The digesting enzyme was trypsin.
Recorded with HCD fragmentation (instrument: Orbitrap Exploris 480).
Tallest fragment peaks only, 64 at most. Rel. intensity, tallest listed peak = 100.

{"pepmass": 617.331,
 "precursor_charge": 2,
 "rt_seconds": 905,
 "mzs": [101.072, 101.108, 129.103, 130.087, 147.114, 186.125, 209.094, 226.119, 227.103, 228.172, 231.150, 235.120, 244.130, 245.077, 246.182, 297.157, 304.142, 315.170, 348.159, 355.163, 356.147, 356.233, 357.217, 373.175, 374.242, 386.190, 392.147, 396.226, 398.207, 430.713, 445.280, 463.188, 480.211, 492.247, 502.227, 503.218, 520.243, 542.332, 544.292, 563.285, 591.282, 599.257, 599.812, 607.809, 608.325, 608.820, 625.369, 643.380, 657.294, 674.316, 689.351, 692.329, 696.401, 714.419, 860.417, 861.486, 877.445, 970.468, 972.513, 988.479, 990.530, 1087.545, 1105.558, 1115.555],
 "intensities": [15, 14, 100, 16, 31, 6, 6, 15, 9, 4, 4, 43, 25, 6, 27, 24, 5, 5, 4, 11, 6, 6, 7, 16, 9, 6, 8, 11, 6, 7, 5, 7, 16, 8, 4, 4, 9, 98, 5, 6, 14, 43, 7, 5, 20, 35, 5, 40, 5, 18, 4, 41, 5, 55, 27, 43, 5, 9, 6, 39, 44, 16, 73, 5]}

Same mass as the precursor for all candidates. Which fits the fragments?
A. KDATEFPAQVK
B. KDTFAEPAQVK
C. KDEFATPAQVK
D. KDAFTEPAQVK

Option C.

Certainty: 0.99
Assignments:
- y1, 147.114
- y2, 246.182
- y3, 374.242
- y4, 445.280
- y5, 542.332
- y6, 643.380
- y7, 714.419
- y8, 861.486
- y9, 990.530
- y10, 1105.558
- b2, 244.130
- b3, 373.175
- b4, 520.243
- b5, 591.282
- b6, 692.329
- b8, 860.417
- b8(2+), 430.713
- b9, 988.479
- b10, 1087.545
- y1-18, 129.103
- y1-17, 130.087
- y2-18, 228.172
- y3-18, 356.233
- y3-17, 357.217
- y6-18, 625.369
- y7-18, 696.401
- y9-18, 972.513
- b2-18, 226.119
- b2-17, 227.103
- b3-18, 355.163
- b3-17, 356.147
- b4-18, 502.227
- b4-17, 503.218
- b6-18, 674.316
- b7-18(2+), 386.190
- b9-18, 970.468
- a1, 101.108
- a4, 492.247
- a5, 563.285
- p-18(2+), 608.325
- p-17(2+), 608.820
- internal-DE, 245.077
- internal-PAQ, 297.157
- internal-EFA, 348.159
- internal-DEF, 392.147
- internal-PAQV, 396.226
- internal-TPAQ, 398.207
- internal-DEFA, 463.188
- imm. Q, 101.072